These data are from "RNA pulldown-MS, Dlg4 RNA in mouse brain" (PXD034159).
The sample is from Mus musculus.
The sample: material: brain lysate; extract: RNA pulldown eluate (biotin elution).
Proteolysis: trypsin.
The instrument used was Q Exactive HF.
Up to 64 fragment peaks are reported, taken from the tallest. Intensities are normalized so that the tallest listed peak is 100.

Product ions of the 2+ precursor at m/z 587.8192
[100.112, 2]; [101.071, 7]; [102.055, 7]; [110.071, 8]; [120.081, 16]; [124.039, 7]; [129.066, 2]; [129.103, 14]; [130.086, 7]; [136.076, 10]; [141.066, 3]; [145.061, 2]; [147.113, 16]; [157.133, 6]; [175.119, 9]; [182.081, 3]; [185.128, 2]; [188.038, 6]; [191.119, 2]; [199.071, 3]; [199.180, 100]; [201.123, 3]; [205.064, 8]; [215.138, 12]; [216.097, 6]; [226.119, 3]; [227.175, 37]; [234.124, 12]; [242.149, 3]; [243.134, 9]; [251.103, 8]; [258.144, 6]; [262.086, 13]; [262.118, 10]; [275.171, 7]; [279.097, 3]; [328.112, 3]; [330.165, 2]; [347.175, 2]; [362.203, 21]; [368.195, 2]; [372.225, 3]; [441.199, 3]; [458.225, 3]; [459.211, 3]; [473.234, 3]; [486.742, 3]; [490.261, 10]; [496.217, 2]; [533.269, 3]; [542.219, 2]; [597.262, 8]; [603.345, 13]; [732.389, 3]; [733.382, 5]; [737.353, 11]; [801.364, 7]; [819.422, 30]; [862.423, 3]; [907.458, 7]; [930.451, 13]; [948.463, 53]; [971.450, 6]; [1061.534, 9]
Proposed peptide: LLESQ[Deamidated]LQSQK
ID confidence: very high
Other candidates: -
Matched intensity: 64%
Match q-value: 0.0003
Organism: Mus musculus
Precursor neutral mass: 1173.624 Da
Order not shown by the fragments: none
Peak identities:
147.11	y1
275.17	y2
362.20	y3
490.26	y4
603.35	y5
732.39	y6
819.42	y7
948.46	y8
227.18	b2
129.10	y1-H2O
130.09	y1-NH3
258.14	y2-NH3
473.23	y4-NH3
930.45	y8-H2O
199.18	a2
215.14	int. LE-CO
216.10	int. QS
242.15	int. LQ
243.13	int. LE
330.17	int. LES
458.23	int. SQ[Deamidated]LQ
459.21	int. LESQ[Deamidated]
101.07	Q immonium
102.06	E immonium